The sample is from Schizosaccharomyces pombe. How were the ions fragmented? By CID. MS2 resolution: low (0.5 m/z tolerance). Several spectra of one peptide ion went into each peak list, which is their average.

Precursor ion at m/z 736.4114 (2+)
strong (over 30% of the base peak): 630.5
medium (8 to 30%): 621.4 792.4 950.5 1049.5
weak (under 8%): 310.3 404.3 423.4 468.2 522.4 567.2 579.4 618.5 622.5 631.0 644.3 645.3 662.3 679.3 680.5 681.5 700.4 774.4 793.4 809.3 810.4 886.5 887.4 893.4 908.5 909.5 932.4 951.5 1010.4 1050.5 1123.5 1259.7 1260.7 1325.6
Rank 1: LVPIVGTPEQYQK
Match probability: 0.99
Formula: C68H110N16O20 | Bond coverage: 5 of 12 | Protein's organism: Schizosaccharomyces pombe | Order not shown by the fragments: L1-V2, P3-I4, P8-K13
Fragment assignments: 423.4 is b4; 522.4 is b5; 579.4 is b6; 621.4 is y11-H2O²⁺; 630.5 is y11²⁺; 680.5 is b7; 681.5 is b7 13C; 792.4 is y6; 793.4 is y6 13C; 893.4 is y7; 950.5 is y8; 951.5 is y8 13C; 1049.5 is y9; 1050.5 is y9 13C; 1259.7 is y11; 1260.7 is y11 13C